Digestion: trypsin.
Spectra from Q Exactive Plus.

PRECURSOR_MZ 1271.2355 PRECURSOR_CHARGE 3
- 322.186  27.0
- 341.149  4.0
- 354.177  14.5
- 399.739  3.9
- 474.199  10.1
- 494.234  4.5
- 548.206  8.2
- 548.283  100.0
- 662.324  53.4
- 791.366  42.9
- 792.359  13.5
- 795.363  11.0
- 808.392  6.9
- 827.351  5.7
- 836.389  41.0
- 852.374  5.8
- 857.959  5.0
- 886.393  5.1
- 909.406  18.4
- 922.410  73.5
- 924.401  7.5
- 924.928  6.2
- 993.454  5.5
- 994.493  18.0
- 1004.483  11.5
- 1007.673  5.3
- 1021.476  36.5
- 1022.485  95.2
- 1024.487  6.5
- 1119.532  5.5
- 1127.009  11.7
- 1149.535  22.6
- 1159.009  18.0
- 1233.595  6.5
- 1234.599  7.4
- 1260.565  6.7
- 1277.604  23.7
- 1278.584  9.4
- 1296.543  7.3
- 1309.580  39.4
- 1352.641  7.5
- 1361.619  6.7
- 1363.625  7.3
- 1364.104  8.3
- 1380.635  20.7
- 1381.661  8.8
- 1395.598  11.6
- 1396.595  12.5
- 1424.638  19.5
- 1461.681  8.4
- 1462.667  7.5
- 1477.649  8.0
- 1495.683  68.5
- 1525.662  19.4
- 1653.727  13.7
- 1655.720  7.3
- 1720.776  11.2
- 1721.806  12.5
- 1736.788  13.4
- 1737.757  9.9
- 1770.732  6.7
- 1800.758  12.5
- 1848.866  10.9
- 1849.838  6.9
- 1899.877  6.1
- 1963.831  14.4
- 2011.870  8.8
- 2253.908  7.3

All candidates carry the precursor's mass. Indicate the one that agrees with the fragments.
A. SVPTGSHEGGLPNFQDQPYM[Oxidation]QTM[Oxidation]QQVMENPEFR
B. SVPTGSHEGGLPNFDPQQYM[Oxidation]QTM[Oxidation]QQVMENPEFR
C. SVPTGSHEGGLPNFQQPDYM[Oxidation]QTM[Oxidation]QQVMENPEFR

It's B: SVPTGSHEGGLPNFDPQQYM[Oxidation]QTM[Oxidation]QQVMENPEFR. Number of matched b and y ions: 23 for A, 26 for B and 23 for C.

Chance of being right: 0.99
Peak annotations: 548.283: y4, 1022.485: b11, 922.410: y7, 1495.683: b15, 662.324: y5, 791.366: y6, 1021.476: y8, 322.186: y2, 1277.604: y10, 1149.535: y9, 1380.635: b14, 1424.638: y11, 1525.662: y12, 909.406: b10, 994.493: a11, 1159.009: y18(2+), 354.177: int(PQQ), 1963.831: y15, 1653.727: y13, 1800.758: y14, 1127.009: y18-64(2+), 1395.598: y22(2+), 1004.483: b11-18, 1720.776: b17, 795.363: b8, 1848.866: b18, 474.199: int(PNFD), 1461.681: y12-64, 1477.649: b15-18, 1234.599: b13 M+1, 1363.625: b14-17, 1260.565: y10-17, 1233.595: b13, 924.928: b18(2+), 852.374: b9, 1119.532: b12